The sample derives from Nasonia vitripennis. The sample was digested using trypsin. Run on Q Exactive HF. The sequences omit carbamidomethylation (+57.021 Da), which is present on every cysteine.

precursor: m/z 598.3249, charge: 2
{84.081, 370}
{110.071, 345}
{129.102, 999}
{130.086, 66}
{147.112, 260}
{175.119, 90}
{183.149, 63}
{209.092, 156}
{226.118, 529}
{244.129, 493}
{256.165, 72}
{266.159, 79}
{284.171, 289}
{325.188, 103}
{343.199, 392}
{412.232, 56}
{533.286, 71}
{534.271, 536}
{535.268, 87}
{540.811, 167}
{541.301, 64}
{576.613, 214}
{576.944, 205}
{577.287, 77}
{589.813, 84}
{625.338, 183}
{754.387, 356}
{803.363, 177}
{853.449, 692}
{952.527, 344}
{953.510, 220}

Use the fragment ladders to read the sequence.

The precursor is at m/z 598.3249, its charge is 2+, and its neutral mass is 1194.635 Da.

Reading the y ions from the C-terminus, with water plus a proton (19.018) as the start:
y1 147.112: +128.094 = K
y2 284.171: +137.059 = H
y3 412.232: +128.061 = Q
y5 625.338: +213.106 = possibly G + R, or N + V (order not shown)
y6 754.387: +129.049 = E
y7 853.449: +99.062 = V
y8 952.527: +99.078 = V
The whole peptide (MH+) lies 243.12 above the last y ion, matching possibly D + K, or G + W, or R + S (order not shown)

b series (read from the N-terminus; start 1.007, a proton):
b2 244.129: +243.122 = possibly D + K, or R + S (order not shown)
b3 343.199: +99.070 = V

What the steps support is [243.122]VVE[213.106]QHK; they leave the rest open.

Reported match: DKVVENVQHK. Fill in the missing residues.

The gap of 243.122 is DK, calculated 243.122.
The gap of 213.106 is NV, calculated 213.111.
Its calculated mass is 1194.636 Da, and the precursor gives 1194.635.

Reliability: 99%
Interpreted peaks: 84.081 is imm. K-NH3 | 110.071 is imm. H | 129.102 is y1-H2O | 130.086 is y1-NH3 | 147.112 is y1 | 226.118 is b2-H2O | 244.129 is b2 | 266.159 is y2-H2O | 284.171 is y2 | 325.188 is b3-H2O | 343.199 is b3 | 412.232 is y3 | 540.811 is y9(2+) | 589.813 is precursor-NH3(2+) | 625.338 is y5 | 754.387 is y6 | 853.449 is y7 | 952.527 is y8